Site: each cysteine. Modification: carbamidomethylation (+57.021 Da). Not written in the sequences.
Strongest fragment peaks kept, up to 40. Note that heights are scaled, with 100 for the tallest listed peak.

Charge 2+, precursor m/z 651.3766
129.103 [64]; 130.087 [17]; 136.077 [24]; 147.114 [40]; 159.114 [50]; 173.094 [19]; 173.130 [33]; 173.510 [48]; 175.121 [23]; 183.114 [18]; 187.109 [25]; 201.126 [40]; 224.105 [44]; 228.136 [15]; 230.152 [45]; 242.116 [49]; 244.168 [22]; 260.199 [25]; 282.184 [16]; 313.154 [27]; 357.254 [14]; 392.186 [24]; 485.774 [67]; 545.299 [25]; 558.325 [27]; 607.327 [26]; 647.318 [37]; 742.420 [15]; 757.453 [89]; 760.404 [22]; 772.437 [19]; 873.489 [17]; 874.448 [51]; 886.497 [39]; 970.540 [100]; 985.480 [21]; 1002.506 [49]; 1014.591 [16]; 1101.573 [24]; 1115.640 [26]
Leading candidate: SVTKEPIEASIK (prob. 0.99)
Modified residues: none
Elemental formula: C57H100N14O20
Theoretical neutral mass: 1300.7238 Da
Matched intensity: 33%
Bonds covered: 6 of 11
Organism: Saccharomyces cerevisiae
Observed mass: 1300.739 Da
Identified fragments: y1-H2O 129.103 | y1-NH3 130.087 | y1 147.114 | a2 159.114 | b2 187.109 | y2 260.199 | b5 545.299 | y10²⁺ 558.325 | y7 757.453 | y8 886.497 | y9 1014.591 | y10 1115.640

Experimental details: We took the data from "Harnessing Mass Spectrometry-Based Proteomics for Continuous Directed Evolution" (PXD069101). The sample originates from Saccharomyces cerevisiae. Sample conditions: method: nano C18 LC, Orbitrap Fusion DDA, label-free. Proteins were digested with trypsin. MS2 fragmentation method: HCD.